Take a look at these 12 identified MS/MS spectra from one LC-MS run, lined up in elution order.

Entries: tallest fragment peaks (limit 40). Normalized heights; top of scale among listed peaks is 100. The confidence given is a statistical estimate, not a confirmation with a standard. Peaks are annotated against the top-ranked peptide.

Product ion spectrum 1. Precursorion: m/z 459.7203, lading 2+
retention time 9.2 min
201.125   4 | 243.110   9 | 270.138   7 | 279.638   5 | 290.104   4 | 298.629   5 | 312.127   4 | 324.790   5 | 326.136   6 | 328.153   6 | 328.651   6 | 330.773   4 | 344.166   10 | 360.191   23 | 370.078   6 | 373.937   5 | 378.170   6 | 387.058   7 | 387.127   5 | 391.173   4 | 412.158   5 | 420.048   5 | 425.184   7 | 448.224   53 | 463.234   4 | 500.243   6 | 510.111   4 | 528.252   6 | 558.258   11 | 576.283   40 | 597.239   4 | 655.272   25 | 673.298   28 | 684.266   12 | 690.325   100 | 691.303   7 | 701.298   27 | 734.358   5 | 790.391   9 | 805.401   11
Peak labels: 448.224 (y3 +SWR) | 576.283 (y4 +Q) | 690.325 (y5 +N) | 558.258 (b5) | 344.166 (y2-17) | 279.638 (y4-18^2+) | 673.298 (y5-17) | 326.136 (b3-17) | 201.125 (a2) | 243.110 (int(NQ))
ID: EVNQSWR
Match confidence: very likely
Alternative assignments: n/a
Cleavages seen: 4 of 6

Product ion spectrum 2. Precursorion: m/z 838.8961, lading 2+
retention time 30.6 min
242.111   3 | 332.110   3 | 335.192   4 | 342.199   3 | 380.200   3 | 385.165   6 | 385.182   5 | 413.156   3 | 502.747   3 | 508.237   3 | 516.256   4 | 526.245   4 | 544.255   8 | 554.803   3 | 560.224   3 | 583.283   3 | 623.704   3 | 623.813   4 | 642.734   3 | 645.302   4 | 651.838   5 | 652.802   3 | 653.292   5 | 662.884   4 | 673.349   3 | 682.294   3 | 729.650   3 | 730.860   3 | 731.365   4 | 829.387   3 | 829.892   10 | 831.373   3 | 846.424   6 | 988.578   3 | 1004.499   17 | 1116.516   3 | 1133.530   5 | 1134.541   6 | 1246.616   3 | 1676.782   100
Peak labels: 335.192 (y3 +STK) | 846.424 (y8) | 1004.499 (y10 +SA) | 502.747 (y10^2+) | 1133.530 (y11 +E) | 1246.616 (y12 +L) | 623.813 (y12^2+) | 673.349 (y13^2+ +V) | 730.860 (y14^2+ +D) | 332.110 (b3 +ESD) | 544.255 (b5 +VL) | 831.373 (b8 +ESA) | 829.387 (y8-17) | 1116.516 (y11-17) | 413.156 (b4-18) | 526.245 (b5-18) | 829.892 (prec-18^2+) | 1676.782 (prec) | 342.199 (int(VLE)) | 731.365 (y14^2+ isotope) | 1134.541 (y11 isotope)
ID: ESDVLESASSHSLSTK
Match confidence: very likely
Alternative assignments: n/a
Cleavages seen: 7 of 15

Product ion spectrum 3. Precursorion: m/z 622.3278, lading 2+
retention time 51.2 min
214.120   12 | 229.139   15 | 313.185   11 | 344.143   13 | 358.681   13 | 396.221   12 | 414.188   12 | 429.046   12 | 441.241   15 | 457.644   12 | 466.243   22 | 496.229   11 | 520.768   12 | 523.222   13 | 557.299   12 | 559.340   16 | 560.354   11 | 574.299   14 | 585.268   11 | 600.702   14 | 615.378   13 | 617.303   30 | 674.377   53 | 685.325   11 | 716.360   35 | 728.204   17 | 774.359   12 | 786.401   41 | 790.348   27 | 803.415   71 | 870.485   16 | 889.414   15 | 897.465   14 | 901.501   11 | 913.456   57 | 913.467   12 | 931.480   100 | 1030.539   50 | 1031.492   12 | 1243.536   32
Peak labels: 674.377 (y6) | 803.415 (y7 +E) | 931.480 (y8 +Q) | 466.243 (y8^2+) | 1030.539 (y9 +V) | 214.120 (b2 +VN) | 313.185 (b3 +V) | 441.241 (b4 +Q) | 685.325 (b6 +ED) | 786.401 (y7-17) | 913.467 (y8-18)
ID: VNVQEDLSALR
Match confidence: near certain
Alternative assignments: n/a
Cleavages seen: 5 of 10

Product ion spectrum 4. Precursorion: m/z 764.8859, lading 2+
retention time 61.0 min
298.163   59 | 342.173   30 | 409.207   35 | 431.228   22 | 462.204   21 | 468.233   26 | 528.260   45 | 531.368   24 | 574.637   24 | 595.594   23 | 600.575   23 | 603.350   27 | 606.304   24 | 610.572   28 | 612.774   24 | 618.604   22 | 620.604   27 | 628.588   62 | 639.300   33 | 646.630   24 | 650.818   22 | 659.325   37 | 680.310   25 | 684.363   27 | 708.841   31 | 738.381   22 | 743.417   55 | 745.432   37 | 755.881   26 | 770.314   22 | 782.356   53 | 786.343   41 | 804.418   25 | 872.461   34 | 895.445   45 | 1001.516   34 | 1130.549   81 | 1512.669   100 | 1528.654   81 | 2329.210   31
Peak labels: 743.417 (y7) | 872.461 (y8 +E) | 1001.516 (y9 +E) | 1130.549 (y10 +E) | 528.260 (b5) | 786.343 (b7 +EE) | 606.304 (y11-18^2+) | 639.300 (b6-18) | 755.881 (prec-18^2+)
ID: EGLVEEEPDITLGK
Match confidence: very likely
Alternative assignments: n/a
Cleavages seen: 4 of 13

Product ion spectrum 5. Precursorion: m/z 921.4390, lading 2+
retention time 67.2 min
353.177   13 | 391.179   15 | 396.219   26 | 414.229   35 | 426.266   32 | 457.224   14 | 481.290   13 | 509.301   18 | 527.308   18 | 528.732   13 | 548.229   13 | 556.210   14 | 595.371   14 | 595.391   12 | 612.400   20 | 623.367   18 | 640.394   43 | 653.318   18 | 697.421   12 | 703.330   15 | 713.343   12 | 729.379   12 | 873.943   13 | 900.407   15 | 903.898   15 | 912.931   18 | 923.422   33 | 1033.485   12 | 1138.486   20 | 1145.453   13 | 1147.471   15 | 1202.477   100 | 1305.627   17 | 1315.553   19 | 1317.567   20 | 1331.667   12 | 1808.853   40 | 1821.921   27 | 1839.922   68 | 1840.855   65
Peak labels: 391.179 (y3 +EDK) | 653.318 (y5 +YV) | 1145.453 (y9) | 1202.477 (y10 +G) | 1315.553 (y11 +L) | 414.229 (b4) | 527.308 (b5 +L) | 640.394 (b6 +L) | 697.421 (b7 +G) | 396.219 (b4-18) | 509.301 (b5-18) | 623.367 (b6-17) | 612.400 (a6) | 912.931 (prec-17^2+)
ID: AQLTLLGTEM(ox)DYVEDK
Match confidence: very likely
Alternative assignments: n/a
Cleavages seen: 6 of 15

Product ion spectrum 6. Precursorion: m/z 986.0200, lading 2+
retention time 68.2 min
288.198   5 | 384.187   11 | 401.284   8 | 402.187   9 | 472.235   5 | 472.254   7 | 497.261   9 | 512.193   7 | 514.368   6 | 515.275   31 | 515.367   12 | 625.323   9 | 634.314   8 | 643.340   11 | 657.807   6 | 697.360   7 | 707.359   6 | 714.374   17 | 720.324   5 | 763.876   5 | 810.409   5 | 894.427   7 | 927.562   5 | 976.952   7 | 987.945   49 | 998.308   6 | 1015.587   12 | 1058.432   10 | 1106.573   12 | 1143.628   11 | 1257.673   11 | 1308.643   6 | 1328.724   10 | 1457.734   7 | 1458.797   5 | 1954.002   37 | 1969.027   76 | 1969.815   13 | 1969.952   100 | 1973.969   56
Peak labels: 288.198 (y2 +LR) | 401.284 (y3 +I) | 514.368 (y4 +L) | 927.562 (y8) | 1143.628 (y10 +ES) | 1257.673 (y11 +N) | 1328.724 (y12 +A) | 515.275 (b5) | 643.340 (b6 +Q) | 714.374 (b7 +A) | 384.187 (b4-18) | 497.261 (b5-18) | 625.323 (b6-18) | 697.360 (b7-17) | 810.409 (b8-18)
ID: ATQTLQANESANDILILR
Match confidence: very likely
Alternative assignments: n/a
Cleavages seen: 8 of 17

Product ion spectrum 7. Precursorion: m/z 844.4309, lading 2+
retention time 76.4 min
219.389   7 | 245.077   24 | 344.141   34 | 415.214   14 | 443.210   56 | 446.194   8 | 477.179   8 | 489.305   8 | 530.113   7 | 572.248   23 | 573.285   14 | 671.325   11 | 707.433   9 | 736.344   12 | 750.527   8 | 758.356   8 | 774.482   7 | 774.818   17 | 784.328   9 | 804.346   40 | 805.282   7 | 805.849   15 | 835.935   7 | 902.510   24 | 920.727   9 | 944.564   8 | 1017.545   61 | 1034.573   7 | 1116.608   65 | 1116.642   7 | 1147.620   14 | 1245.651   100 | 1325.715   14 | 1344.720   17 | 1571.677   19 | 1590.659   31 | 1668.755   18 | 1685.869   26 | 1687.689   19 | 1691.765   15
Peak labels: 902.510 (y8) | 1017.545 (y9 +D) | 1116.608 (y10 +V) | 1245.651 (y11 +E) | 1344.720 (y12 +V) | 245.077 (b2 +DE) | 344.141 (b3 +V) | 443.210 (b4 +V) | 572.248 (b5 +E) | 671.325 (b6 +V) | 415.214 (a4) | 835.935 (prec-17^2+)
ID: DEVVEVDEETVAILK
Match confidence: very likely
Alternative assignments: n/a
Cleavages seen: 6 of 14

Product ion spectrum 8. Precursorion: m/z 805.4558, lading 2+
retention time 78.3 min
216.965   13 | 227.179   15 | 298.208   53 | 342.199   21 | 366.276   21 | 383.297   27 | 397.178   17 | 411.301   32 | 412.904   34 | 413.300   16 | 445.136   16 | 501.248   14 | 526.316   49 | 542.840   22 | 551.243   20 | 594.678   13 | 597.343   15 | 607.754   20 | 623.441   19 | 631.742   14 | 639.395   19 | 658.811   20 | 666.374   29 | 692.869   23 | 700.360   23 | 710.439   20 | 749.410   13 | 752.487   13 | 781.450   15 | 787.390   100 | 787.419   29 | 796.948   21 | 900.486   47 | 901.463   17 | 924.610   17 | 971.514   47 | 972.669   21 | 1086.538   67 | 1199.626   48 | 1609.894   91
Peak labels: 700.360 (y6) | 787.390 (y7 +S) | 900.486 (y8 +L) | 971.514 (y9 +A) | 1086.538 (y10 +D) | 1199.626 (y11 +L) | 227.179 (b2 +IL) | 298.208 (b3 +A) | 411.301 (b4 +L) | 710.439 (b7 +LDA) | 796.948 (prec-17^2+) | 342.199 (int(LLD))
ID: ILALLDALSTVHSEK
Match confidence: near certain
Alternative assignments: n/a
Cleavages seen: 8 of 14

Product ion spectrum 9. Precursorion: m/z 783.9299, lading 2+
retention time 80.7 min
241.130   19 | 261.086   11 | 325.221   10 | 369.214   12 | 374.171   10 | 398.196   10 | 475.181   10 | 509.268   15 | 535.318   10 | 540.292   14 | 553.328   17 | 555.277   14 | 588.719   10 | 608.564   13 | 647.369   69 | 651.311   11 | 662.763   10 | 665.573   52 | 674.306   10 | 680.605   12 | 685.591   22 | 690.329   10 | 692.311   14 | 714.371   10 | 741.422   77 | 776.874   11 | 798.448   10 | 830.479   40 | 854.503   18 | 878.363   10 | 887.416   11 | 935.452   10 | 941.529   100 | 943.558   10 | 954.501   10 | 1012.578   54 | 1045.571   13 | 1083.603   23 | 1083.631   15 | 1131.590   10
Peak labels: 741.422 (y6) | 854.503 (y7 +L) | 941.529 (y8 +S) | 1012.578 (y9 +A) | 1083.603 (y10 +A) | 647.369 (y12^2+ +PI) | 555.277 (b5) | 553.328 (int(PIAASL))
ID: WSPIAASLPELVQR
Match confidence: very likely
Alternative assignments: n/a
Cleavages seen: 6 of 13

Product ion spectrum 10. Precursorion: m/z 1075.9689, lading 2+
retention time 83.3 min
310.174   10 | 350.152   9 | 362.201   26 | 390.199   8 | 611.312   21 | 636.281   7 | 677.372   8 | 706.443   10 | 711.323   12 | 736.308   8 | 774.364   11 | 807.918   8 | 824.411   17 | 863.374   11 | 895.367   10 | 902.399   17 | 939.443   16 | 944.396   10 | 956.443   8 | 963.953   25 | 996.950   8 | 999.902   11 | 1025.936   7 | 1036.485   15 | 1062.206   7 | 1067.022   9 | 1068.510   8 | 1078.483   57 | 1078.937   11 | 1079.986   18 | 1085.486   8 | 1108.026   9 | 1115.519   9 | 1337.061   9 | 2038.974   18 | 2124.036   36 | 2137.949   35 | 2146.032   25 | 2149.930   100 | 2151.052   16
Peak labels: 310.174 (y2 +YK) | 611.312 (y5 +PGF) | 902.399 (y8 +GM(ox)S) | 895.367 (y15^2+) | 362.201 (b3 +TFI) | 711.323 (b6 +FSD) | 824.411 (b7 +L) | 939.443 (b8 +D) | 863.374 (y15-64^2+)
ID: TFIFSDLDYM(ox)GM(ox)SPGFYK
Match confidence: very likely
Alternative assignments: n/a
Cleavages seen: 7 of 17

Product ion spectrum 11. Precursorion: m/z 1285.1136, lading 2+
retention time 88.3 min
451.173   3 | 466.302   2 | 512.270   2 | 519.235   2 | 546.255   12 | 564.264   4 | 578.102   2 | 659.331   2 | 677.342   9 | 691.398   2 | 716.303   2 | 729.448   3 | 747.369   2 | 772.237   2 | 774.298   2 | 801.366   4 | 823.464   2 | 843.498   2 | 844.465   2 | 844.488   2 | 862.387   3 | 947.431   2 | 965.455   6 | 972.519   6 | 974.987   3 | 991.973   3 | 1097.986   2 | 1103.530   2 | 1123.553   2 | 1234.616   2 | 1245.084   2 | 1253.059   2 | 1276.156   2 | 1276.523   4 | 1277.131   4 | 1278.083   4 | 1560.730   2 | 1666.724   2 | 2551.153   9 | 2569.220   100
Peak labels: 729.448 (y7) | 843.498 (y8 +N) | 972.519 (y9 +E) | 1103.530 (y20^2+) | 1234.616 (y22^2+ +FD) | 564.264 (b5) | 677.342 (b6 +I) | 965.455 (b9 +SSN) | 546.255 (b5-18) | 659.331 (b6-18) | 947.431 (b9-18) | 2569.220 (prec)
ID: TFDSIISSNC(cam)TEELENAGIEVLK
Match confidence: very likely
Alternative assignments: n/a
Cleavages seen: 8 of 22

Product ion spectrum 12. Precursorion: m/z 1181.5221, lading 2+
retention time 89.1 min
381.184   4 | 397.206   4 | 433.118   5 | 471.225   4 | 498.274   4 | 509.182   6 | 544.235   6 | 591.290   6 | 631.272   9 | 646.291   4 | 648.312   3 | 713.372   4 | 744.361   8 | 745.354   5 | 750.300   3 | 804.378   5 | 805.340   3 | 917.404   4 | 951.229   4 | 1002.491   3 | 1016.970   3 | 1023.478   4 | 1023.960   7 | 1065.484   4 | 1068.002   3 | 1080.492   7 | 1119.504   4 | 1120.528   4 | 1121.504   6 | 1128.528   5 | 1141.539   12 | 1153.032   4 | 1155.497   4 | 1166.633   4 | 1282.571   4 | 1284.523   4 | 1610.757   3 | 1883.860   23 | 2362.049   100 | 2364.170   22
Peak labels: 381.184 (y3 +SM(ox)K) | 544.235 (y4 +Y) | 631.272 (y5 +S) | 744.361 (y6 +L) | 1119.504 (y9 +LM(ox)D) | 1282.571 (y10 +Y) | 1883.860 (y15) | 1023.960 (y16^2+ +Y) | 1080.492 (b9) | 2362.049 (prec)
ID: AEDYPIDLYYLM(ox)DLSYSM(ox)K
Match confidence: very likely
Alternative assignments: n/a
Cleavages seen: 8 of 18

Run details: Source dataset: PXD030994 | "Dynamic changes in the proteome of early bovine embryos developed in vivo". The sample comes from Bos taurus. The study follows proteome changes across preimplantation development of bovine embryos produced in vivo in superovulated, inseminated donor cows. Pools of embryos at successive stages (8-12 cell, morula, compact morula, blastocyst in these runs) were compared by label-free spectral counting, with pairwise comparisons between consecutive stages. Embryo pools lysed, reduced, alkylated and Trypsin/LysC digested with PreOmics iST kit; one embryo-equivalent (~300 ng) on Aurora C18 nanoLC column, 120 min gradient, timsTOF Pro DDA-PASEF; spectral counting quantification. Sample details: strain: Holstein (donor dams); material: pooled embryos; setting: developed in vivo; time: blastocyst. The protein sample was treated with trypsin for digestion. Instrument used: timsTOF Pro.